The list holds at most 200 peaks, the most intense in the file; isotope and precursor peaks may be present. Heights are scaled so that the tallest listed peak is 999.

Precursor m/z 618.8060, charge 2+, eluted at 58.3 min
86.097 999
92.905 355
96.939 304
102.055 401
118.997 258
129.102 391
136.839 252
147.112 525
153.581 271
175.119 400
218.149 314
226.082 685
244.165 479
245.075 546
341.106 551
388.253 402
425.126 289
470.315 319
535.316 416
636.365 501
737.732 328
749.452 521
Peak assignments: 147.112 = y1 +K; 218.149 = y2 +A; 388.253 = y4 +GL; 535.316 = y5 +F; 636.365 = y6 +T; 749.452 = y7 +L; 129.102 = y1-H2O; 226.082 = b2-H2O; 341.106 = b3-H2O; 102.055 = a1; 245.075 = int DE; 86.097 = Imm-L/I
First choice: ENDELTFGLAK
Confidence: secure
Alternative assignments: nothing close
Precursor neutral mass: 1235.597 Da
Order not shown by the fragments: E1-E4, G8-L9

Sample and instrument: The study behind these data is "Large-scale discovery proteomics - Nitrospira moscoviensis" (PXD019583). Origin (species): Nitrospira moscoviensis. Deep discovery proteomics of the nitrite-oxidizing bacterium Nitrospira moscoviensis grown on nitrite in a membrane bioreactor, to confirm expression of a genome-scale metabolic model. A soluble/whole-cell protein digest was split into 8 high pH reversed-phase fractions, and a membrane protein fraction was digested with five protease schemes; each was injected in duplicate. Recorded for this sample: run type: fraction series; strain: M-1; genome: NZ_CP011801.1; material: cells; medium: NOB mineral salts medium with nitrite; setting: membrane bioreactor, steady state; extract: soluble protein fraction, high pH reversed-phase fractionated; fraction: high pH fraction 2. Protein cleavage by trypsin. These spectra were measured on Q Exactive.